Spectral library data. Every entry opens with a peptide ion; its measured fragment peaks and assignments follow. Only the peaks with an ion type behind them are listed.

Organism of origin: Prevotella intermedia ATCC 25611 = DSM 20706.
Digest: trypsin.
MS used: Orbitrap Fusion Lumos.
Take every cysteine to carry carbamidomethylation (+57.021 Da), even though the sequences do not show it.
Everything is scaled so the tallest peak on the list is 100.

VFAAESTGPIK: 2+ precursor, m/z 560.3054
[84.081,1%] = imm K-NH3
[86.096,2%] = imm L/I
[115.087,1%] = internal-AA-CO
[120.081,35%] = imm F
[129.102,3%] = y1-H2O
[130.086,2%] = y1-NH3
[143.081,3%] = internal-AA
[147.113,5%] = y1
[191.118,5%] = internal-FA-CO
[201.087,1%] = internal-AE
[219.113,7%] = internal-FA
[219.150,68%] = a2
[247.145,37%] = b2
[272.124,1%] = internal-AAE
[290.151,2%] = internal-FAA
[318.182,12%] = b3
[357.250,7%] = y3
[389.219,1%] = b4
[414.272,11%] = y4
[419.194,1%] = internal-FAAE
[510.772,1%] = y10(2+)
[515.320,7%] = y5
[602.352,18%] = y6
[713.383,3%] = y7-H2O
[731.395,20%] = y7
[784.421,1%] = y8-H2O
[802.431,40%] = y8
[855.458,3%] = y9-H2O
[873.468,100%] = y9
[1020.537,17%] = y10
Probability correct: 0.99

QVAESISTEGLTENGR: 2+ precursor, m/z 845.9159
[102.055,8%] = imm E
[171.113,14%] = internal-VA
[200.140,49%] = a2
[228.134,25%] = b2
[299.173,23%] = b3
[411.189,16%] = b4-NH3
[498.223,17%] = b5-NH3
[576.274,16%] = y5
[746.379,28%] = y7
[836.913,45%] = parent-H2O(2+)
[875.424,29%] = y8
[976.465,24%] = y9
[1063.502,100%] = y10
[1176.581,31%] = y11
[1263.621,50%] = y12
[1392.656,32%] = y13
[1463.698,58%] = y14
Probability correct: 0.99

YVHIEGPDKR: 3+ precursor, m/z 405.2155
[86.096,8%] = imm L/I
[102.055,2%] = imm E
[110.071,35%] = imm H
[136.075,59%] = imm Y
[175.119,22%] = y1
[209.140,3%] = internal-VH-CO
[223.155,28%] = internal-HI-CO
[235.144,30%] = a2
[237.134,10%] = internal-VH
[251.150,20%] = internal-HI
[258.151,8%] = y4(2+)
[286.188,3%] = y2-NH3
[286.661,8%] = y5(2+)
[303.214,100%] = y2
[317.838,12%] = y8(3+)
[342.176,2%] = y6-H2O(2+)
[350.218,5%] = internal-VHI
[362.182,7%] = internal-HIE-H2O
[380.191,3%] = internal-HIE
[382.187,4%] = b3-H2O
[400.198,28%] = b3
[407.725,4%] = y7(2+)
[418.241,31%] = y3
[437.214,10%] = internal-HIEG
[476.254,15%] = y8(2+)
[513.282,3%] = b4
[515.294,4%] = y4
[572.316,10%] = y5
[699.344,6%] = b6
[701.358,18%] = y6
[814.442,12%] = y7
Probability correct: 0.99